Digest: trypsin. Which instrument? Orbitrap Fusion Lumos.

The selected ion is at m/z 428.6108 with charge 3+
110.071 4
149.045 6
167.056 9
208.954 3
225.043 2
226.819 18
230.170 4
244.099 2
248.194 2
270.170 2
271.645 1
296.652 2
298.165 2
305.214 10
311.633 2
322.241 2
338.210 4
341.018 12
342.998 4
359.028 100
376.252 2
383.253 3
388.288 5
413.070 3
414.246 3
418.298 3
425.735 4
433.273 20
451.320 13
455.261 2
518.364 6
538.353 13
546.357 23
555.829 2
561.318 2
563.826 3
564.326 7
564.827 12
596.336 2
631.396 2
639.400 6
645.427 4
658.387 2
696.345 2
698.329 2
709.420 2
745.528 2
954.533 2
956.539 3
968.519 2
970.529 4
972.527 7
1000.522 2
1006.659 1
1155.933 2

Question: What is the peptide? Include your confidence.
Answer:
1. (tmtpro)-AGLVTSK(tmtpro) | 98%

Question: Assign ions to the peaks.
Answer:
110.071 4 ?
149.045 6 ?
167.056 9 ?
208.954 3 ?
225.043 2 ?
226.819 18 ?
230.170 4 ?
244.099 2 ?
248.194 2 ?
270.170 2 ?
271.645 1 ?
296.652 2 ?
298.165 2 ?
305.214 10 intact tag
311.633 2 ?
322.241 2 ?
338.210 4 ?
341.018 12 ?
342.998 4 ?
359.028 100 ?
376.252 2 b1
383.253 3 ?
388.288 5 ?
413.070 3 ?
414.246 3 ?
418.298 3 ?
425.735 4 ?
433.273 20 b2
451.320 13 y1
455.261 2 ?
518.364 6 a3
538.353 13 y2
546.357 23 b3
555.829 2 ?
561.318 2 ?
563.826 3 ?
564.326 7 ?
564.827 12 ?
596.336 2 ?
631.396 2 ?
639.400 6 y3
645.427 4 b4
658.387 2 ?
696.345 2 ?
698.329 2 ?
709.420 2 ?
745.528 2 ?
954.533 2 ?
956.539 3 ?
968.519 2 ?
970.529 4 ?
972.527 7 ?
1000.522 2 ?
1006.659 1 ?
1155.933 2 ?

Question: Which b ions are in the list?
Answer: b1, b2, b3 and b4.

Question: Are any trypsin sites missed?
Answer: No missed sites.

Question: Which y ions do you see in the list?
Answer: y1, y2 and y3.